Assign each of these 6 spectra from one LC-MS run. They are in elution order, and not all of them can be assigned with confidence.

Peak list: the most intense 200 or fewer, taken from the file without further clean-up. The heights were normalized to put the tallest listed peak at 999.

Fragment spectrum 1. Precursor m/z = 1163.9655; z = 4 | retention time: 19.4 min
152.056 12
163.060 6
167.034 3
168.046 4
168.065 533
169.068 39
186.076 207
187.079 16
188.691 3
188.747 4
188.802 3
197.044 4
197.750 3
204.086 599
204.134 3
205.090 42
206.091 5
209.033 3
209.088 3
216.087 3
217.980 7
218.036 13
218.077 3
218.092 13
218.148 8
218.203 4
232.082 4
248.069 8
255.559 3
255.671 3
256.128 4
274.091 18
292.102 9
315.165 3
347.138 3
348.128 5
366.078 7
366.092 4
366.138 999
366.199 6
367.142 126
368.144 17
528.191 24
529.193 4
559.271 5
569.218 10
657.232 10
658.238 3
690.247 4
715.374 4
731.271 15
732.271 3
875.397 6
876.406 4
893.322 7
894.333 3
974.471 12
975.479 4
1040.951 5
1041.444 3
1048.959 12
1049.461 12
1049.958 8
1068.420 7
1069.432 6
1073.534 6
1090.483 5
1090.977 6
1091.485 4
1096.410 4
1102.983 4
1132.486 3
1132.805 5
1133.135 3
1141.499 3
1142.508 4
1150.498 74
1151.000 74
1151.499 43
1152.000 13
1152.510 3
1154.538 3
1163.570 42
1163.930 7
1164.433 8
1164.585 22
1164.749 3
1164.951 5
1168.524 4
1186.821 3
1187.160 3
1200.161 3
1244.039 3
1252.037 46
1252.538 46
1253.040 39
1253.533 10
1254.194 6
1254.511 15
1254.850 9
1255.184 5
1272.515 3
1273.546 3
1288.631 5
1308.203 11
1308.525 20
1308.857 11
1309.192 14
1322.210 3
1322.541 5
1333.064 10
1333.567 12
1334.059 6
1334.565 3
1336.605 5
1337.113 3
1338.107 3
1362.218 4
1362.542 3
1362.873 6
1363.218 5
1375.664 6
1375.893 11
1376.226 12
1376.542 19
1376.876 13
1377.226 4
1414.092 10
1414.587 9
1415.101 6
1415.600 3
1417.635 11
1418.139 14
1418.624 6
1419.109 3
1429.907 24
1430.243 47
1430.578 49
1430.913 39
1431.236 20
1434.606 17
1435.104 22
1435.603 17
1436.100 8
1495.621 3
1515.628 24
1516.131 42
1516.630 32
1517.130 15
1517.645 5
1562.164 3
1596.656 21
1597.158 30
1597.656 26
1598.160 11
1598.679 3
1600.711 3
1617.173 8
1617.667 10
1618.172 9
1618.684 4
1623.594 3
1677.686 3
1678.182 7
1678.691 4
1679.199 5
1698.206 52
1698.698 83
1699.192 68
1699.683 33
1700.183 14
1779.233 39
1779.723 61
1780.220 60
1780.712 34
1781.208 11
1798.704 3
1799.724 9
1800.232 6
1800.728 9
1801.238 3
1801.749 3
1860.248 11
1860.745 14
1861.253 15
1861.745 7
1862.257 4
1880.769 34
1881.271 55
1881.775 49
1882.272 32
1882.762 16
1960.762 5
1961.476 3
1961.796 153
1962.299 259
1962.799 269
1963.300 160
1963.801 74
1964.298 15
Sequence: no confident match
Measured neutral mass: 4651.833 Da

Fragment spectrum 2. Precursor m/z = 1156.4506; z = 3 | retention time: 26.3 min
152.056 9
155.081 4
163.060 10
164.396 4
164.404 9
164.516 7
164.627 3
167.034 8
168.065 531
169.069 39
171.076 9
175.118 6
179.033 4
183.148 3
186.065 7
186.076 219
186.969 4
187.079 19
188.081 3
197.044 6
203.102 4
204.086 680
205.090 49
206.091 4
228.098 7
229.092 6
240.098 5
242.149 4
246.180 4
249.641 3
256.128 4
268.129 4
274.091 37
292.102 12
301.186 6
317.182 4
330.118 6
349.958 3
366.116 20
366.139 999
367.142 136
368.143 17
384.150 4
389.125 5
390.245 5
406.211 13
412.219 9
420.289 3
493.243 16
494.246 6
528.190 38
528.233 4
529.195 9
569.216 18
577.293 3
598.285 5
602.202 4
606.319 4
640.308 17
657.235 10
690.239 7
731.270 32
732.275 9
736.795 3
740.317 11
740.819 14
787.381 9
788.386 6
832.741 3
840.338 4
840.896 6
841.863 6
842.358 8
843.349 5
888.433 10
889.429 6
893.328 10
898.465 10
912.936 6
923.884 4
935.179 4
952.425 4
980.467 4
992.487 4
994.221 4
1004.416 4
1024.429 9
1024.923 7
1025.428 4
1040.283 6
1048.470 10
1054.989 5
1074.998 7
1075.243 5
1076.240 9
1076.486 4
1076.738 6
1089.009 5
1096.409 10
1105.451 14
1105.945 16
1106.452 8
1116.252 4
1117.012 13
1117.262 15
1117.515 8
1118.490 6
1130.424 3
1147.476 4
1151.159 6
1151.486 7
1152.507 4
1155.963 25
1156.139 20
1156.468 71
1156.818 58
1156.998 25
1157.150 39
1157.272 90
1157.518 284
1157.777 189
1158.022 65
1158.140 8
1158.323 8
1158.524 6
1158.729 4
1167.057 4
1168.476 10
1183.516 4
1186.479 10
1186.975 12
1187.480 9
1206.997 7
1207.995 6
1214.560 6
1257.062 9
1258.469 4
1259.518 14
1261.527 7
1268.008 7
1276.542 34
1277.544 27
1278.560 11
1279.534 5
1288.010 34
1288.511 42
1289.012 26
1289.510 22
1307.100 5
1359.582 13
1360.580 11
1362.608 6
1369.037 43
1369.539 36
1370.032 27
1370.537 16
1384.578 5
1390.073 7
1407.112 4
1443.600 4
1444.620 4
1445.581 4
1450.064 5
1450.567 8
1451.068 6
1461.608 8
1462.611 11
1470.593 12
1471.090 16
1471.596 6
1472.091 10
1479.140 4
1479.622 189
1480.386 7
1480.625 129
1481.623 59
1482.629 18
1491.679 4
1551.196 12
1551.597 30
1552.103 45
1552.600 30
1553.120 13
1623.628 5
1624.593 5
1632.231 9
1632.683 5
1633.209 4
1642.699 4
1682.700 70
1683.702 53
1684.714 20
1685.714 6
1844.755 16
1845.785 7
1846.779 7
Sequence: NNC[Carbamidomethyl]TFFSC[Carbamidomethyl]VK with an N-glycan of about 2191 Da, composition not settled
Estimated confidence: 0.90
Measured neutral mass: 3466.330 Da
Labelled peaks:
406.211  y3 +C[Carbamidomethyl]VK
493.243  y4 +S
640.308  y5 +F
888.433  y7 +TF
168.065  HexNAc-2H2O oxonium
186.076  HexNAc-H2O oxonium
204.086  HexNAc oxonium
366.139  HexHexNAc oxonium
528.190  Hex2HexNAc oxonium
740.317  Y1^2
1276.542  Y0
1479.622  Y1
1682.700  Y2
1844.755  Y3
169.069  HexNAc-2H2O oxonium M+1
187.079  HexNAc-H2O oxonium M+1
188.081  HexNAc-H2O oxonium M+2
205.090  HexNAc oxonium M+1
206.091  HexNAc oxonium M+2
367.142  HexHexNAc oxonium M+1
368.143  HexHexNAc oxonium M+2
494.246  y4 M+1
529.195  Hex2HexNAc oxonium M+1
740.819  Y1^2 M+1
889.429  y7 M+1
1277.544  Y0 M+1
1480.625  Y1 M+1
1481.623  Y1 M+2
1482.629  Y1 M+3
1683.702  Y2 M+1
1684.714  Y2 M+2
1685.714  Y2 M+3

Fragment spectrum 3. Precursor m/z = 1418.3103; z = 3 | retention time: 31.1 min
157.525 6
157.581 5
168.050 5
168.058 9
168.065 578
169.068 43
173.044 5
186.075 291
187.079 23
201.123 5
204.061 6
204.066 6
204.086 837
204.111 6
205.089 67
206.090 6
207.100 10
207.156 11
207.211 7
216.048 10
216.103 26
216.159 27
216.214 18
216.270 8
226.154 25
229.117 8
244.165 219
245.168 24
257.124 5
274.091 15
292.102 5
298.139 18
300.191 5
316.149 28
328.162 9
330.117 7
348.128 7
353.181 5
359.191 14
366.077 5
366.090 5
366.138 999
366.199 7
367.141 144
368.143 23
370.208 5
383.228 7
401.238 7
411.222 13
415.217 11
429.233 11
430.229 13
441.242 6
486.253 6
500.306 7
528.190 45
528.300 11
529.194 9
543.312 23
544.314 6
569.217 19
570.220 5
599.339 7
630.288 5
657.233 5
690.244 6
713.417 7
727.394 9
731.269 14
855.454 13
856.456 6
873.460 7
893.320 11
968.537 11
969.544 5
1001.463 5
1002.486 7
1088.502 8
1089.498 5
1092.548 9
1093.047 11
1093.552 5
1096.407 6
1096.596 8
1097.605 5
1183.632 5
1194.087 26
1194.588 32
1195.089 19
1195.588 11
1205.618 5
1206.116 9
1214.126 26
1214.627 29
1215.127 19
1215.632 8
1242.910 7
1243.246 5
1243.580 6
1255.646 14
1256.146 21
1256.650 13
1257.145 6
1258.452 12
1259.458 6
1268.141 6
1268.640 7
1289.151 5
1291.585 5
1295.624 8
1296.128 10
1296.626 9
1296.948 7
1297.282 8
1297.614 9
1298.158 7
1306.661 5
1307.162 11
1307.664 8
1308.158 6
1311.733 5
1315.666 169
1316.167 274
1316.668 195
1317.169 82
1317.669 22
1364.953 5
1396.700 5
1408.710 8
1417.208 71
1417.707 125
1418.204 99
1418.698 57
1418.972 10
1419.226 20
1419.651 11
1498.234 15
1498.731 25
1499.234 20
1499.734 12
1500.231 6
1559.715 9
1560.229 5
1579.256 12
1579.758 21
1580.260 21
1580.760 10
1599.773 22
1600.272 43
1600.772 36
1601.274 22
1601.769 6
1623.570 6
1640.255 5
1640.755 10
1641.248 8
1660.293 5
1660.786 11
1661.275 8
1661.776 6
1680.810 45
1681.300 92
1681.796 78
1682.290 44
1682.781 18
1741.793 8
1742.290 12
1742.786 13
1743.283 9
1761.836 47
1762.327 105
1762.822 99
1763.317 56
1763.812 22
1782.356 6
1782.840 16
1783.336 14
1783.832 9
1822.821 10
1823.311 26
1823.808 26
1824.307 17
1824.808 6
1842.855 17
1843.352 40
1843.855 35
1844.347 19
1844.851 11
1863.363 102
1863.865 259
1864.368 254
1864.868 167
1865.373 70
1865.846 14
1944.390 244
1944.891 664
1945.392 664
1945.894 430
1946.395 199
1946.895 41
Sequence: LDSLVAQQLQSKN[Glycan:HexNAc5Hex5]EC[Carbamidomethyl]GILADPK
Estimated confidence: 0.90
Modifications: an N-glycan of composition HexNAc5Hex5 on N13 and carbamidomethylation on C15
Chemical formula: C173H290N34O86S
Calculated monoisotopic mass: 4251.9085 Da
Measured neutral mass: 4251.909 Da
Order not fixed by the main ion series: L1-S3, A6-Q8, Q10-I17, P21-K22
Labelled peaks:
244.165  y2 +PK
359.191  y3 +D
430.229  y4 +A
543.312  y5 +L
316.149  b3 +LDS
429.233  b4 +L
528.300  b5 +V
855.454  b8 +AQQ
968.537  b9 +L
226.154  y2-H2O
298.139  b3-H2O
411.222  b4-H2O
401.238  a4
500.306  a5
168.065  HexNAc-2H2O oxonium
186.075  HexNAc-H2O oxonium
204.086  HexNAc oxonium
366.138  HexHexNAc oxonium
528.190  Hex2HexNAc oxonium
1214.126  Y0^2
1315.666  Y1^2
1498.234  Y3^2
1579.256  Y4^2
201.123  internal-SL
257.124  internal-QQ
300.191  internal-SLV
328.162  internal-AQQ
370.208  internal-QQL
415.217  internal-DSLV
441.242  internal-AQQL
169.068  HexNAc-2H2O oxonium M+1
187.079  HexNAc-H2O oxonium M+1
205.089  HexNAc oxonium M+1
206.090  HexNAc oxonium M+2
245.168  y2 M+1
367.141  HexHexNAc oxonium M+1
368.143  HexHexNAc oxonium M+2
529.194  Hex2HexNAc oxonium M+1
544.314  y5 M+1
856.456  b8 M+1
969.544  b9 M+1
1214.627  Y0^2 M+1
1215.127  Y0^2 M+2
1215.632  Y0^2 M+3
1316.167  Y1^2 M+1
1316.668  Y1^2 M+2
1317.169  Y1^2 M+3
1498.731  Y3^2 M+1
1499.234  Y3^2 M+2
1499.734  Y3^2 M+3
1579.758  Y4^2 M+1
1580.260  Y4^2 M+2
1580.760  Y4^2 M+3

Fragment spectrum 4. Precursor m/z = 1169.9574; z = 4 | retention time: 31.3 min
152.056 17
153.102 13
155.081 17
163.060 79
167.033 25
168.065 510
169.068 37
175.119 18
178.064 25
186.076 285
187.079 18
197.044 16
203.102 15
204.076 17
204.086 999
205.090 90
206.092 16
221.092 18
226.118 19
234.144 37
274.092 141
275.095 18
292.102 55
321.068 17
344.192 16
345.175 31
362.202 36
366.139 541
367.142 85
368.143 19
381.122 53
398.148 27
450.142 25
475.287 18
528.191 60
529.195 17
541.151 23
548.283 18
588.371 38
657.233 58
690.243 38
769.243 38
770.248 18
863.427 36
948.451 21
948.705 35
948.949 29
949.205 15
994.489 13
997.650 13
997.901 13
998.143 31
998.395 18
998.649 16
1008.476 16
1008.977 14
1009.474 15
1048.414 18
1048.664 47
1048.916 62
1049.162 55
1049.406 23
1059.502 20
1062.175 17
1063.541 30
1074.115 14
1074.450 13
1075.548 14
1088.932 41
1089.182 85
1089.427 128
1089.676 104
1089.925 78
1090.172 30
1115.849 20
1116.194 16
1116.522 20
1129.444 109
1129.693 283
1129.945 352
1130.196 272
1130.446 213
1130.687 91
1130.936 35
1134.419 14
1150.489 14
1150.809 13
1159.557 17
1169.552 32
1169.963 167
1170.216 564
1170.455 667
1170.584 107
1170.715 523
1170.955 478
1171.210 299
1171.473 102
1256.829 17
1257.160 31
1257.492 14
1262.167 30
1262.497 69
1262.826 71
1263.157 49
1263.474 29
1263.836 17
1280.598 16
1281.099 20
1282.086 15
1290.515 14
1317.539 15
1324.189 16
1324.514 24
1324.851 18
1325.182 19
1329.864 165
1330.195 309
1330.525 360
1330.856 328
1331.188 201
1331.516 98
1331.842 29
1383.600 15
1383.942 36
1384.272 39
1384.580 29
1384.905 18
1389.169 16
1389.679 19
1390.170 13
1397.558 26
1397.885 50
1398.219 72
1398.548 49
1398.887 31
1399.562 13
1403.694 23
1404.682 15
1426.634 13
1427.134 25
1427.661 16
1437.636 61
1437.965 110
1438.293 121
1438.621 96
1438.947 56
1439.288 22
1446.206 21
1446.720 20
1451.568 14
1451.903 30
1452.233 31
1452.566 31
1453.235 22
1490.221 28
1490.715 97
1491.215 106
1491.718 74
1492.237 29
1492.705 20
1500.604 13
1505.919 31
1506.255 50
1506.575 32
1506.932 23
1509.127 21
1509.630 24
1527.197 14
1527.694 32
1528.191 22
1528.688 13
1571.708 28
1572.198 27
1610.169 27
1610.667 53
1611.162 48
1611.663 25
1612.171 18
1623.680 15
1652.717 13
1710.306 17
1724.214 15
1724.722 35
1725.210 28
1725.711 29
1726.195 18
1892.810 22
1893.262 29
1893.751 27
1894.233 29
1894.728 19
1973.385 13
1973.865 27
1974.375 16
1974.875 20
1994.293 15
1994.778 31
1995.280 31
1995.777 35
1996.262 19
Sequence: YGC[Carbamidomethyl]C[Carbamidomethyl]PMPNATC[Carbamidomethyl]C[Carbamidomethyl]SDHLHC[Carbamidomethyl]C[Carbamidomethyl]PQDTVC[Carbamidomethyl]DLIQSK, glycosylated (about 892 Da of glycan, composition uncertain)
Estimated confidence: 0.90
Measured neutral mass: 4675.800 Da
Labelled peaks:
234.144  y2 +SK
362.202  y3 +Q
475.287  y4 +I
588.371  y5 +L
863.427  y7 +C[Carbamidomethyl]D
1063.541  y9 +TV
221.092  b2 +YG
381.122  b3 +C[Carbamidomethyl]
541.151  b4 +C[Carbamidomethyl]
769.243  b6 +PM
344.192  y3-H2O
345.175  y3-NH3
1134.419  b10-H2O
168.065  HexNAc-2H2O oxonium
186.076  HexNAc-H2O oxonium
204.086  HexNAc oxonium
366.139  HexHexNAc oxonium
528.191  Hex2HexNAc oxonium
997.650  Y1^4
1048.414  Y2^4
1088.932  Y3^4
1129.444  Y4^4
1262.167  Y0^3
1329.864  Y1^3
1397.558  Y2^3
1994.293  Y1^2
226.118  internal-PQ
321.068  internal-C[Carbamidomethyl]C[Carbamidomethyl]
169.068  HexNAc-2H2O oxonium M+1
187.079  HexNAc-H2O oxonium M+1
205.090  HexNAc oxonium M+1
206.092  HexNAc oxonium M+2
367.142  HexHexNAc oxonium M+1
368.143  HexHexNAc oxonium M+2
529.195  Hex2HexNAc oxonium M+1
770.248  b6 M+1
997.901  Y1^4 M+1
998.143  Y1^4 M+2
998.395  Y1^4 M+3
1048.664  Y2^4 M+1
1048.916  Y2^4 M+2
1049.162  Y2^4 M+3
1089.182  Y3^4 M+1
1089.427  Y3^4 M+2
1089.676  Y3^4 M+3
1129.693  Y4^4 M+1
1129.945  Y4^4 M+2
1130.196  Y4^4 M+3
1262.497  Y0^3 M+1
1262.826  Y0^3 M+2
1263.157  Y0^3 M+3
1330.195  Y1^3 M+1
1330.525  Y1^3 M+2
1330.856  Y1^3 M+3
1397.885  Y2^3 M+1
1398.219  Y2^3 M+2
1398.548  Y2^3 M+3
1994.778  Y1^2 M+1
1995.280  Y1^2 M+2
1995.777  Y1^2 M+3

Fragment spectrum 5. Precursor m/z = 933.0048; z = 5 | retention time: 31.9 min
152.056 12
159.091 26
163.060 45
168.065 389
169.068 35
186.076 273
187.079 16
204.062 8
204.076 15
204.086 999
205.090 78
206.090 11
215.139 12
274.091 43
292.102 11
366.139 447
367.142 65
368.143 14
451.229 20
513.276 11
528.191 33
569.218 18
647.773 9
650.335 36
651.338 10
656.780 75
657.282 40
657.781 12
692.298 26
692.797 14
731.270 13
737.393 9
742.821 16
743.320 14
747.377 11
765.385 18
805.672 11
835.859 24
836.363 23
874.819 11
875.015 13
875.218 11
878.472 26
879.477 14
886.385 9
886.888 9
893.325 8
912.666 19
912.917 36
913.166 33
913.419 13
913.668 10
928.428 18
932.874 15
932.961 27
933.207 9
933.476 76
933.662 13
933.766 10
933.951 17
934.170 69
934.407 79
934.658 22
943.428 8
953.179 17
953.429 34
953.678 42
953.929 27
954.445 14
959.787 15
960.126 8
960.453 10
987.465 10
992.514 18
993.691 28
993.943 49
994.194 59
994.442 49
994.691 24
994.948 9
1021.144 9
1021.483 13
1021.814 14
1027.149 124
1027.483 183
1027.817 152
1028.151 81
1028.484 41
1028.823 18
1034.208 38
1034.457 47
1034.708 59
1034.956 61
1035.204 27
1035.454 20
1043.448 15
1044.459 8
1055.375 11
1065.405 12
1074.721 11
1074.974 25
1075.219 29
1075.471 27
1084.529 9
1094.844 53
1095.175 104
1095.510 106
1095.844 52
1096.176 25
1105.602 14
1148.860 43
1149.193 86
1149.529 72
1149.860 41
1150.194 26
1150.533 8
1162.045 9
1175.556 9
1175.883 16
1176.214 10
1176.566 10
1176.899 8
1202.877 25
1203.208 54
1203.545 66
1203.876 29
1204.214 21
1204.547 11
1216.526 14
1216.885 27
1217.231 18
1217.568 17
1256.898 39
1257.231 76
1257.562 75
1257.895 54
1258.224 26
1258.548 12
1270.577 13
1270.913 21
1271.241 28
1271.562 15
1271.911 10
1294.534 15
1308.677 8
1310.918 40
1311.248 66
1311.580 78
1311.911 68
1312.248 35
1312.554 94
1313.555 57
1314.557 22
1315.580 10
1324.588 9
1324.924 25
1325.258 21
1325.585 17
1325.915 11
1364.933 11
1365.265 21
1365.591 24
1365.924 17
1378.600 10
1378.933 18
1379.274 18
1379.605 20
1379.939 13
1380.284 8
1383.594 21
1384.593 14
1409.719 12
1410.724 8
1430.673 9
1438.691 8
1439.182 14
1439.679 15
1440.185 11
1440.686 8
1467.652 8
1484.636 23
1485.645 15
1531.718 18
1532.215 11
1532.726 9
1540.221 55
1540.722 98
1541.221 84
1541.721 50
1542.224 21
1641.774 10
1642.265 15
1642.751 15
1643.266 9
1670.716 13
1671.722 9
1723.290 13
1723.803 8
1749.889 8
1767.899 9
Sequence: AEIHGGSLINLTWTAPGDDYDHGTAHK, glycosylated (about 1785 Da of glycan, composition uncertain)
Estimated confidence: 0.90
Measured neutral mass: 4659.988 Da
Labelled peaks:
513.276  y5
650.335  y6 +H
928.428  y8 +YD
1043.448  y9 +D
1312.554  y12 +PGD
656.780  y12^2
1383.594  y13 +A
692.298  y13^2
1484.636  y14 +T
742.821  y14^2
1670.716  y15 +W
835.859  y15^2
451.229  b4
765.385  b8
878.472  b9 +I
992.514  b10 +N
1105.602  b11 +L
1294.534  y12-H2O
737.393  a8
168.065  HexNAc-2H2O oxonium
186.076  HexNAc-H2O oxonium
204.086  HexNAc oxonium
366.139  HexHexNAc oxonium
528.191  Hex2HexNAc oxonium
1027.149  Y1^3
1094.844  Y2^3
1148.860  Y3^3
1202.877  Y4^3
1256.898  Y5^3
1540.221  Y1^2
215.139  internal-LT
159.091  W immonium
169.068  HexNAc-2H2O oxonium M+1
187.079  HexNAc-H2O oxonium M+1
205.090  HexNAc oxonium M+1
367.142  HexHexNAc oxonium M+1
368.143  HexHexNAc oxonium M+2
651.338  y6 M+1
657.282  y12^2 M+1
657.781  y12^2 M+2
692.797  y13^2 M+1
743.320  y14^2 M+1
836.363  y15^2 M+1
879.477  b9 M+1
1027.483  Y1^3 M+1
1027.817  Y1^3 M+2
1028.151  Y1^3 M+3
1044.459  y9 M+1
1095.175  Y2^3 M+1
1095.510  Y2^3 M+2
1095.844  Y2^3 M+3
1149.193  Y3^3 M+1
1149.529  Y3^3 M+2
1149.860  Y3^3 M+3
1203.208  Y4^3 M+1
1203.545  Y4^3 M+2
1203.876  Y4^3 M+3
1257.231  Y5^3 M+1
1257.562  Y5^3 M+2
1257.895  Y5^3 M+3
1313.555  y12 M+1
1314.557  y12 M+2
1384.593  y13 M+1
1485.645  y14 M+1
1540.722  Y1^2 M+1
1541.221  Y1^2 M+2
1541.721  Y1^2 M+3
1671.722  y15 M+1

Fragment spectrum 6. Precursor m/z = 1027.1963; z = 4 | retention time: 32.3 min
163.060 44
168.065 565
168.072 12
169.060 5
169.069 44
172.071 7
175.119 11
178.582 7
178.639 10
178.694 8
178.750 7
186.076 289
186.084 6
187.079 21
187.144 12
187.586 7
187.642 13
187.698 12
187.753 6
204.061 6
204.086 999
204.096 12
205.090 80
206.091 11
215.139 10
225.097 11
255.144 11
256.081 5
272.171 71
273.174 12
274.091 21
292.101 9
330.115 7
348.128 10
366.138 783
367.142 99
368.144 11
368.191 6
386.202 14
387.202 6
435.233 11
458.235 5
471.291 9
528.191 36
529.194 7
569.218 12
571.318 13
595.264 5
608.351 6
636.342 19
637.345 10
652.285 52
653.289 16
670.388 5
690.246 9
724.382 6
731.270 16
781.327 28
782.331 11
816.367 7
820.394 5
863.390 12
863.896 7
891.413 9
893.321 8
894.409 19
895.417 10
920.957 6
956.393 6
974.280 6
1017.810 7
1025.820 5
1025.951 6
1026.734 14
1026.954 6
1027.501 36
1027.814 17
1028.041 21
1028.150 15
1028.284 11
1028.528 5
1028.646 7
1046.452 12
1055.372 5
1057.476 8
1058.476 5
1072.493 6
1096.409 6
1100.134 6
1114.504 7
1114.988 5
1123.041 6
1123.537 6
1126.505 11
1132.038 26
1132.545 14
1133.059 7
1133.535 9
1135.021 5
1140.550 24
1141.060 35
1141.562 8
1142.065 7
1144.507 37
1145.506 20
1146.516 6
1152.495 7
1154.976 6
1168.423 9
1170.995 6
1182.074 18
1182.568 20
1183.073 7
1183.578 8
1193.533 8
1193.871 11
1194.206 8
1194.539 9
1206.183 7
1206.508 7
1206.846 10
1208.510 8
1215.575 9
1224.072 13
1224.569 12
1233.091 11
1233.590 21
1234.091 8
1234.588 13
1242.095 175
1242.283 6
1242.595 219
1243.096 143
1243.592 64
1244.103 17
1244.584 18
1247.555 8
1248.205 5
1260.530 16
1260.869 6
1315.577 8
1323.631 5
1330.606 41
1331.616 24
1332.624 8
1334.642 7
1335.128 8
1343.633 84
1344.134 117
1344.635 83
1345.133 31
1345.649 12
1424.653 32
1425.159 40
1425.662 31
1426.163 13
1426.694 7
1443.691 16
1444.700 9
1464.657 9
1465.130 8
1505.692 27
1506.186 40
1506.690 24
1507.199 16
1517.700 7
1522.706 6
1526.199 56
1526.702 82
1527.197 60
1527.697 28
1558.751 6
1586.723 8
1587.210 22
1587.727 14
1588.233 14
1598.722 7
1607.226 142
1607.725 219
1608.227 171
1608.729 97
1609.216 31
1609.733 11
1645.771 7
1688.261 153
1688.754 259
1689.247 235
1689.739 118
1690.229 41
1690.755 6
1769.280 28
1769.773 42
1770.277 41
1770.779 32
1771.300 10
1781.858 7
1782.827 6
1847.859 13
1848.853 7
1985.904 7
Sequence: TINGIHSN[Glycan:HexNAc5Hex5]ISVSYLEGC[Carbamidomethyl]YPR
Estimated confidence: 0.90
Modifications: an N-glycan of composition HexNAc5Hex5 on N8 and carbamidomethylation on C17
Chemical formula: C169H269N33O82S
Calculated monoisotopic mass: 4104.7615 Da
Measured neutral mass: 4104.756 Da
Order not fixed by the main ion series: T1-I2, N3-G4, I5-H6, S7-N8, S10-V11, S12-Y13, G16-C17
Labelled peaks:
175.119  y1 +R
272.171  y2 +P
435.233  y3 +Y
652.285  y5 +GC[Carbamidomethyl]
781.327  y6 +E
894.409  y7 +L
1144.507  y9 +SY
1330.606  y11 +SV
1443.691  y12 +I
215.139  b2 +TI
386.202  b4 +NG
636.342  b6 +IH
255.144  y2-NH3
1126.505  y9-H2O
187.144  a2
608.351  a6
168.065  HexNAc-2H2O oxonium
186.076  HexNAc-H2O oxonium
204.086  HexNAc oxonium
366.138  HexHexNAc oxonium
528.191  Hex2HexNAc oxonium
1140.550  Y0^2
1242.095  Y1^2
1343.633  Y2^2
1424.653  Y3^2
1505.692  Y4^2
172.071  internal-NG
225.097  internal-HS
169.069  HexNAc-2H2O oxonium M+1
187.079  HexNAc-H2O oxonium M+1
205.090  HexNAc oxonium M+1
206.091  HexNAc oxonium M+2
273.174  y2 M+1
367.142  HexHexNAc oxonium M+1
368.144  HexHexNAc oxonium M+2
387.202  b4 M+1
529.194  Hex2HexNAc oxonium M+1
637.345  b6 M+1
653.289  y5 M+1
782.331  y6 M+1
895.417  y7 M+1
1141.060  Y0^2 M+1
1141.562  Y0^2 M+2
1142.065  Y0^2 M+3
1145.506  y9 M+1
1146.516  y9 M+2
1242.595  Y1^2 M+1
1243.096  Y1^2 M+2
1243.592  Y1^2 M+3
1331.616  y11 M+1
1332.624  y11 M+2
1344.134  Y2^2 M+1
1344.635  Y2^2 M+2
1345.133  Y2^2 M+3
1425.159  Y3^2 M+1
1425.662  Y3^2 M+2
1426.163  Y3^2 M+3
1444.700  y12 M+1
1506.186  Y4^2 M+1
1506.690  Y4^2 M+2
1507.199  Y4^2 M+3

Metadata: For digestion, trypsin was used. MS2 fragmentation method: HCD.